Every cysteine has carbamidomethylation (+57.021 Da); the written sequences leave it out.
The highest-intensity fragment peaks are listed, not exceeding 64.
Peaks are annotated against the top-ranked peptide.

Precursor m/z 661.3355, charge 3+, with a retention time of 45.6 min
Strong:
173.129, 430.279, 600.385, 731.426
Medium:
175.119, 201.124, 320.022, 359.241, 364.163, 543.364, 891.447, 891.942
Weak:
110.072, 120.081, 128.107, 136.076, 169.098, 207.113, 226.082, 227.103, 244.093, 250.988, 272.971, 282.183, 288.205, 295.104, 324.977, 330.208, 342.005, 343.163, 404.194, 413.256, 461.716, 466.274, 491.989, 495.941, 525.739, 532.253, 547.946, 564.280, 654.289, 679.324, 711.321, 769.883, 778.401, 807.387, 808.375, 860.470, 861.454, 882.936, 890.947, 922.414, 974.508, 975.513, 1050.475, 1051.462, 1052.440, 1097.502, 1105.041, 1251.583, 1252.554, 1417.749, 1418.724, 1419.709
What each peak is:
110.072	immonium H
120.081	immonium F
169.098	int. PA
173.129	a2
175.119	y1
201.124	b2
227.103	int. PE
244.093	int. Q(deam)N
288.205	y2
359.241	y3
364.163	int. PEH
413.256	y4-NH3
430.279	y4
532.253	int. PEHPA
543.364	y5
564.280	b5
600.385	y6
679.324	int. PEHPAF
711.321	b13-H2O++
731.426	y7
769.883	y14-NH3++
860.470	y8
891.447	y16++
891.942	y16++ isotope
974.508	y9
1418.724	y13
Match: SLPEHPAFQ(deam)NEMGIAALR 0.70; else SLPEHPAFQN(deam)EMGIAALR 0.25
Localization is not certain.
Protein match: TBC1 domain family member 9 (TBC1D9, Q6ZT07); Position in protein: 567-584; Taxon: Homo sapiens

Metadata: In terms of species, the sample is from Homo sapiens. Proteins were cut into peptides with trypsin. Note that fragmentation was by HCD.